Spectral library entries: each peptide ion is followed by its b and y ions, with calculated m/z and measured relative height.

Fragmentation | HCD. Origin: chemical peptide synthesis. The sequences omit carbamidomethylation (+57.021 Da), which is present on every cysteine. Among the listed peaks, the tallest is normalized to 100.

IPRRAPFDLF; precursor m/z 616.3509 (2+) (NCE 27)
166.086	7	y1+
279.170	1	y2+
477.269	100	b8++
511.283	3	y8++
523.346	1	b4+
533.811	6	b9++
559.809	3	y9++
594.383	1	b5+
638.318	2	y5+
709.356	1	y6+

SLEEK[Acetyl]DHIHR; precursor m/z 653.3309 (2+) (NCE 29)
175.119	93	y1+
201.123	71	b2+
312.178	100	y2+
330.166	27	b3+
424.230	20	y6++
425.262	43	y3+
459.209	7	b4+
488.752	43	y7++
553.273	67	y8++
562.321	88	y4+
609.815	32	y9++
629.314	6	b5+
677.348	58	y5+
744.341	12	b6+
847.453	42	y6+
881.400	35	b7+
976.496	56	y7+
994.484	25	b8+
1105.538	60	y8+
1131.543	21	b9+

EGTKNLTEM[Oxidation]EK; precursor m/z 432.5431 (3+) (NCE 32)
147.113	25	y1+
187.071	3	b2+
276.155	28	y2+
327.144	6	y5++
423.191	61	y3+
504.755	6	y8++
530.257	7	b5+
552.233	100	y4+
555.279	1	y9++
583.790	4	y10++
643.341	3	b6+
653.281	82	y5+
766.365	4	y6+
880.408	6	y7+

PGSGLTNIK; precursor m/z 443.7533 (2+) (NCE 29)
147.113	21	y1+
155.081	32	b2+
242.114	10	b3+
260.197	7	y2+
299.135	4	b4+
374.240	8	y3+
412.219	6	b5+
475.287	15	y4+
588.372	6	y5+
627.310	12	b7+
645.393	15	y6+
732.425	46	y7+
740.394	5	b8+
789.446	100	y8+

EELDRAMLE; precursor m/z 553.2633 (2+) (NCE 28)
148.060	100	y1+
259.092	36	b2+
261.145	82	y2+
423.195	4	b7++
479.737	4	b8++
619.323	9	y5+
714.342	13	b6+
734.350	34	y6+
845.382	68	b7+
847.434	70	y7+
958.466	32	b8+
976.477	5	y8+

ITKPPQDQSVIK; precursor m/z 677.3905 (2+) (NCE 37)
147.113	22	y1+
215.139	8	b2+
260.197	15	y2+
359.265	2	y3+
440.287	5	b4+
446.297	4	y4+
457.751	24	y8++
506.277	61	y9++
570.325	7	y10++
574.356	12	y5+
689.383	9	y6+
817.441	8	y7+
914.494	42	y8+
995.516	1	b9+
1011.547	100	y9+
1139.642	3	y10+

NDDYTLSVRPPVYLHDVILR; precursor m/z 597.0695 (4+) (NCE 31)
175.119	12	y1+
230.077	45	b2+
288.203	2	y2+
345.104	19	b3+
376.724	55	y6++
401.287	9	y3+
433.266	13	y7++
493.293	6	y12+++
500.355	31	y4+
514.798	9	y8++
526.316	12	y13+++
555.326	48	y14+++
593.021	70	y15+++
612.859	2	y10++
615.382	61	y5+
626.703	88	y16+++
661.385	22	y11++
681.058	37	y17+++
719.400	19	y18+++
739.436	12	y12++
752.441	58	y6+
757.743	7	y19+++
788.970	20	y13++
832.486	100	y14++
865.525	15	y7+
889.028	72	y15++
939.552	55	y16++
1028.589	9	y8+
1127.657	2	y9+
1224.710	1	y10+
1321.763	5	y11+

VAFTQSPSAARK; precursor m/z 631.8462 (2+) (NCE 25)
147.113	4	y1+
171.113	15	b2+
303.214	3	y2+
318.181	14	b3+
374.251	2	y3+
419.229	14	b4+
422.735	4	y8++
445.288	1	y4+
473.259	36	y9++
532.320	3	y5+
546.793	100	y10++
547.287	48	b5+
558.793	3	b11++
582.312	37	y11++
629.373	74	y6+
634.320	11	b6+
716.405	69	y7+
844.464	39	y8+
945.511	36	y9+
1092.580	17	y10+
1116.580	3	b11+

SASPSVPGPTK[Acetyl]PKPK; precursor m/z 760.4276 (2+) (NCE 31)
159.076	2	b2+
244.166	4	y2+
246.108	3	b3+
430.193	3	b5+
469.313	7	y4+
496.300	16	y9++
529.262	4	b6+
545.835	4	y10++
637.877	7	y12++
639.419	2	y5+
681.393	2	y13++
837.519	3	y7+
894.541	5	y8+
991.594	100	y9+
1090.662	3	y10+
1177.694	2	y11+
1274.747	4	y12+

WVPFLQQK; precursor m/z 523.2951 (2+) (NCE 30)
147.113	2	y1+
275.171	3	y2+
286.155	14	b2+
380.721	60	y6++
403.230	4	y3+
430.255	1	y7++
516.314	11	y4+
663.382	10	y5+
760.435	100	y6+
859.504	2	y7+

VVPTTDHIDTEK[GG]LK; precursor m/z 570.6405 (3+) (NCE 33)
147.113	10	y1+
199.144	24	b2+
260.197	7	y2+
502.335	8	y3+
549.301	14	y8++
606.815	7	y9++
631.377	5	y4+
657.338	26	y10++
707.862	49	y11++
732.425	16	y5+
756.389	100	y12++
847.452	44	y6+
960.536	18	y7+
1097.595	11	y8+
1212.622	3	y9+
1313.670	3	y10+

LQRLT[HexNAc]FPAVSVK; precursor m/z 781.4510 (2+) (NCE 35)
147.113	100	y1+
242.150	8	b2+
246.181	47	y2+
333.213	90	y3+
398.251	15	b3+
432.282	21	y4+
503.319	3	y5+
511.335	2	b4+
600.372	37	y6+
747.440	11	y7+